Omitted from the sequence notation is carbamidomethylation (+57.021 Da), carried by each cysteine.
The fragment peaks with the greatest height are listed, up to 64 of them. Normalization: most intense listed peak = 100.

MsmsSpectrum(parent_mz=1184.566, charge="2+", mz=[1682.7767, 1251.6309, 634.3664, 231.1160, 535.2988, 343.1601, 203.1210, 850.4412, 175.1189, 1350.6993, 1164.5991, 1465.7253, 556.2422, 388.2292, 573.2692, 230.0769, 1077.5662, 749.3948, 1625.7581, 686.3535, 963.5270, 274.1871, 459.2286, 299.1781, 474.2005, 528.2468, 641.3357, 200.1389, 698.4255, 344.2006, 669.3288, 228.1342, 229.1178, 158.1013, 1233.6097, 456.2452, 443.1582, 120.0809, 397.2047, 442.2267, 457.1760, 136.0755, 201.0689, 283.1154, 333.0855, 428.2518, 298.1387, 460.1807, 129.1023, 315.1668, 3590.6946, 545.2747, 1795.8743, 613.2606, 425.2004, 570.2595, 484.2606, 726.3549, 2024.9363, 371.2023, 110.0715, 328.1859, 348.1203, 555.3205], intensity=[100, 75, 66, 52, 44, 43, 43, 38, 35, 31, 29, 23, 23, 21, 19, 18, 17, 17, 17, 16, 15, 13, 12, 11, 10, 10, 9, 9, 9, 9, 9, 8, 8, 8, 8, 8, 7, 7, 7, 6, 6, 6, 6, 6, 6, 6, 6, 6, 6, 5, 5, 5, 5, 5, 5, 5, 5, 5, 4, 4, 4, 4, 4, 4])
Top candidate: MVIDNIGCDVSSNITDVFNVR
Probability: 99%
Not ruled out: n/a
Taxon: Spodoptera frugiperda | Observed mass: 2367.117 Da
Explained peaks:
120.0809,F immonium
175.1189,y1
200.1389,internal NI-CO
203.1210,a2
228.1342,internal NI
229.1178,internal ID
230.0769,internal DN
231.1160,b2
274.1871,y2
315.1668,internal SNI
328.1859,internal VID
333.0855,internal GCD
343.1601,internal IDN
344.2006,b3
371.2023,y3-NH3
388.2292,y3
442.2267,internal VIDN
456.2452,internal IDNI
459.2286,b4
535.2988,y4
545.2747,a5
556.2422,b5-NH3
573.2692,b5
634.3664,y5
669.3288,b6-NH3
686.3535,b6
726.3549,b7-NH3
749.3948,y6
850.4412,y7
963.5270,y8
1077.5662,y9
1164.5991,y10
1251.6309,y11
1350.6993,y12
1465.7253,y13
1625.7581,y14
1682.7767,y15
1795.8743,y16
2024.9363,y18

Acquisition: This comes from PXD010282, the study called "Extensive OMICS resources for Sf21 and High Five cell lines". The study covers Spodoptera frugiperda and Trichoplusia ni. Recorded for this sample: strain: Sf21; material: cells; extract: tryptic peptides, high pH reversed-phase prefractionated; method: MaxQuant Andromeda peak list, HCD FTMS. The proteins were cleaved with trypsin. Fragment peaks have been charge-reduced to 1+ wherever their charge could be determined.